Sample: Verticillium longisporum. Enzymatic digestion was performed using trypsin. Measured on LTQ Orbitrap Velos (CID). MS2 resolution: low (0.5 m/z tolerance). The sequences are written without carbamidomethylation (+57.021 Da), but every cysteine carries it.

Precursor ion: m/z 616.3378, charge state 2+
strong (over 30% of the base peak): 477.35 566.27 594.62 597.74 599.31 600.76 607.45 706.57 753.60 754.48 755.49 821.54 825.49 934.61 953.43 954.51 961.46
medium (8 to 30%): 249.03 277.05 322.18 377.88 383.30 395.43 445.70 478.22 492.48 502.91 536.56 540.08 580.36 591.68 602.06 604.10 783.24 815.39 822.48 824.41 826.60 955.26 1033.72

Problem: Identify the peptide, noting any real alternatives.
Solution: TPVIDDVAVFR (confidence 99%)

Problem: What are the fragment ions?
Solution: {"y2": 322.18, "y4": 492.48, "y5": 591.68, "y6": 706.57, "y7": 821.54, "y8": 934.61, "y9": 1033.72, "y10 2+": 566.27, "a4": 383.30, "prec-H2O 2+": 607.45, "y7 iso1": 822.48}

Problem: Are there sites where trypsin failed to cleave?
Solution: Zero missed sites.

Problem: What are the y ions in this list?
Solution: y2, y4, y5, y6, y7, y8, y9 and y10.

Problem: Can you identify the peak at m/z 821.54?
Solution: At m/z 821.54: y7, corresponding to the last 7 residues (DDVAVFR), charge 1+.

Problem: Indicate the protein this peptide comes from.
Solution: laccase (BN1708_000644, A0A0G4LXT6), residues 399 to 409 (other genes whose proteins hold it: 5).